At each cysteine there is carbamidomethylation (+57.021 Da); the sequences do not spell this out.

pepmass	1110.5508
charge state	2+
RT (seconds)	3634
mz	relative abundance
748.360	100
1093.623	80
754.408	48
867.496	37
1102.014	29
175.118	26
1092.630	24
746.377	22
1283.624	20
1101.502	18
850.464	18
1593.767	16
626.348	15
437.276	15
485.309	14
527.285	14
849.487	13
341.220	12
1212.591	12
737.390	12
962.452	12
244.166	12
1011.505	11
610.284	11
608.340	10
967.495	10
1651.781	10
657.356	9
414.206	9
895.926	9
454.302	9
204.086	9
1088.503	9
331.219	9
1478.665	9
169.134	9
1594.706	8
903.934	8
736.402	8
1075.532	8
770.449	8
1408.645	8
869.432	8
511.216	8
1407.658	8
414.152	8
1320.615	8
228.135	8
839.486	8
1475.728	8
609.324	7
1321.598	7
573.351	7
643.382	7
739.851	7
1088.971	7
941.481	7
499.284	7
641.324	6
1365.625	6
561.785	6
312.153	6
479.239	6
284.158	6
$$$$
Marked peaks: 175.118 [y(1)], 746.377 [y(7)], 962.452 [y(9)], 1075.532 [y(10)], 1212.591 [y(11)], 1283.624 [y(12)], 869.432 [y(17)²⁺], 967.495 [y(19)²⁺], 610.284 [b(7)-NH3]
Interpretation: AQSPVSGPNVAHLTDGATLNDR
Match probability: 0.90
Also possible: none
Molecular formula: C92H150N30O34
Monoisotopic mass: 2219.0931 Da
Error: -2.7 ppm
Share of listed intensity explained: 14%
Backbone bonds with an ion: 8 of 21
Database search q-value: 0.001
Protein match: Intermembrane lipid transfer protein VPS13D (VPS13D, Q5THJ4)
Position in protein: 1040-1061
Residues the ladder does not order: A1-S3, P4-V5, S6-V10, T14-D15, G16-D21

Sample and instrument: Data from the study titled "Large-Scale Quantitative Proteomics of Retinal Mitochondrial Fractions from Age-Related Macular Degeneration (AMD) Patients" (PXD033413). Sample species: Homo sapiens. Sample details: material: retinal pigment epithelium, organelle-enriched fraction; clinical group: early AMD (Minnesota Grading System stage 2). Cleaved with trypsin. MS instrument: Orbitrap Fusion Lumos.